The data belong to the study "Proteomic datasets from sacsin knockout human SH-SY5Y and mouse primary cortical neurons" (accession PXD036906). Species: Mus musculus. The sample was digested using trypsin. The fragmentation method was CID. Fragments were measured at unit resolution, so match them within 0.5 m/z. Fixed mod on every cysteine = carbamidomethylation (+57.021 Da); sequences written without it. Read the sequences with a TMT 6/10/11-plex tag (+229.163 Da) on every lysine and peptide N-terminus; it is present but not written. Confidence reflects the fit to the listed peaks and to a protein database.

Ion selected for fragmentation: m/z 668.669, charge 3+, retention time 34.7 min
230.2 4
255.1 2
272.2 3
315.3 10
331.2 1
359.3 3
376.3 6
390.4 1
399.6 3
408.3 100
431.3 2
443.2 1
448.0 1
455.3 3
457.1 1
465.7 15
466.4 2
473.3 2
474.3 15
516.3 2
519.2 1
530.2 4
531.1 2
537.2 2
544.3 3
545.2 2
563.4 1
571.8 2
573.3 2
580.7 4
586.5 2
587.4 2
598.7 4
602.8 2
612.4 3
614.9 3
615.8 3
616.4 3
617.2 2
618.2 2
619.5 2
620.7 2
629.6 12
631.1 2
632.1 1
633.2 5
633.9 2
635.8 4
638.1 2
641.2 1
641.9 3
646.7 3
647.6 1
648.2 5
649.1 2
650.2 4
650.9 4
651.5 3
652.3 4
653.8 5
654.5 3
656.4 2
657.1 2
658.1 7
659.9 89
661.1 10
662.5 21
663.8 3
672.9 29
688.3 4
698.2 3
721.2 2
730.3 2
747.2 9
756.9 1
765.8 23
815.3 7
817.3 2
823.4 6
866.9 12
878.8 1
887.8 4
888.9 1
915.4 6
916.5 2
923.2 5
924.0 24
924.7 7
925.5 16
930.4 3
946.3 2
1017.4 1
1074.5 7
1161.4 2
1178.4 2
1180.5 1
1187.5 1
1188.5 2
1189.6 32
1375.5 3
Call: EDADSPTEDGEKPR [very strong, 99%]
PTMs: only the fixed ones
Elemental formula: C77[13C]8H136N20[15N]2O33
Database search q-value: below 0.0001
Source protein: E3 ubiquitin-protein ligase MGRN1 (Mgrn1, Q9D074)
Protein's organism: Mus musculus
Neutral mass: 2002.985 Da
Stretches of unproven order: A3-D4, T7-E8, G10-E11
Labelled peaks:
| m/z | ion |
|---|---|
| 255.1 | y2-NH3 |
| 272.2 | y2 |
| 315.3 | y3²⁺ |
| 359.3 | b1 |
| 408.3 | y5²⁺ |
| 465.7 | y6²⁺ |
| 474.3 | b2 |
| 580.7 | y8²⁺ |
| 612.4 | y3-NH3 |
| 629.6 | y3 or y9²⁺ |
| 672.9 | y10²⁺ |
| 688.3 | b11²⁺ |
| 747.2 | b5 |
| 765.8 | y12²⁺ |
| 823.4 | y13²⁺ |
| 866.9 | b12²⁺ |
| 915.4 | b13²⁺ |
| 930.4 | y6 |
| 1074.5 | b8 |
| 1189.6 | b9 |
| 1375.5 | b11 |